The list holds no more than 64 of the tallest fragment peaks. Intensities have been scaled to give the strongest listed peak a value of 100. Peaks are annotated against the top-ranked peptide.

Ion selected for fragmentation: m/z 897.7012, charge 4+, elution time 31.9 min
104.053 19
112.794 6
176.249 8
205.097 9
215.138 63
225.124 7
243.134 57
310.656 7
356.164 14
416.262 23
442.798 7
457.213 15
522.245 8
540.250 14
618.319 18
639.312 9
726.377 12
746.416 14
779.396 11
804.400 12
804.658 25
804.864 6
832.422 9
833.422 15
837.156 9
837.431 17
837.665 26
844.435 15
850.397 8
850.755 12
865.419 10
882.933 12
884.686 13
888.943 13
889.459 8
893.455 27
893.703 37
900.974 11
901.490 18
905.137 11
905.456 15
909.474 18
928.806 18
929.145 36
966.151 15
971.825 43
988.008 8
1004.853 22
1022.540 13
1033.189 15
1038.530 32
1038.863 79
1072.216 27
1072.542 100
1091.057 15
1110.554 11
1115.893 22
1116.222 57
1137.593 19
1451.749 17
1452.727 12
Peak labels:
| m/z | ion |
|---|---|
| 104.053 | Imm-M |
| 215.138 | a2 |
| 225.124 | b2-H2O |
| 243.134 | b2 |
| 356.164 | b3-H2O |
| 416.262 | y4 |
| 457.213 | b4-H2O |
| 618.319 | y6 |
| 726.377 | y13^2+ |
| 746.416 | y7 |
| 844.435 | y15^2+ |
| 893.455 | parent-NH3^4+ |
| 893.703 | parent-NH3^4+ iso1 |
| 900.974 | y16^2+ |
| 905.137 | y24^3+ |
| 909.474 | y8 |
| 928.806 | y25^3+ |
| 929.145 | y25^3+ iso1 |
| 971.825 | y26^3+ |
| 1004.853 | y27^3+ |
| 1022.540 | y19^2+ |
| 1038.530 | y28^3+ |
| 1038.863 | y28^3+ iso1 |
| 1072.216 | y29^3+ |
| 1072.542 | y29^3+ iso1 |
| 1091.057 | y20^2+ |
| 1110.554 | b20-H2O^2+ |
| 1115.893 | y30^3+ |
| 1116.222 | y30^3+ iso1 |
| 1137.593 | y10 |
| 1451.749 | y13 |
Peptide candidates: {"ELMTTVEAFQEKHAGDLHVTNVDIYKSDGIAR": "99%"}
Modifications: none
Mass error: +0.9 ppm
Share of listed intensity explained: 71%
Bond coverage: 17 of 31
Source protein: FAD-binding protein (CPZ25_013410, A0A4P9CC13)
Position in protein: 340-371
Species: Eubacterium maltosivorans
Neutral mass: 3586.776 Da
Order not fixed by the main ion series: E1-L2, F9-K12, A14-D16, H18-V19, T20-V22, D23-I24, S27-D28, G29-R32

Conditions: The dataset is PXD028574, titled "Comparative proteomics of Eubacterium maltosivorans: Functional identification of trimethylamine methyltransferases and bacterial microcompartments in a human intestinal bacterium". Biological source: Eubacterium maltosivorans. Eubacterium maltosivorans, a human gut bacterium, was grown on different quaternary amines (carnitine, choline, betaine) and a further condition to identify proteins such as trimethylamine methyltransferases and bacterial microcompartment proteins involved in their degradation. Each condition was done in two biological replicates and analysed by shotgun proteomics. Conditions of this sample: material: cells; medium: basal medium with 2.5 g/L peptone and 2.5 g/L yeast extract; treatment: carnitine; dose: 20 mM; time: late exponential phase. enzyme=trypsin. For these measurements the instrument was Orbitrap Exploris 480 and fragmentation was done by HCD.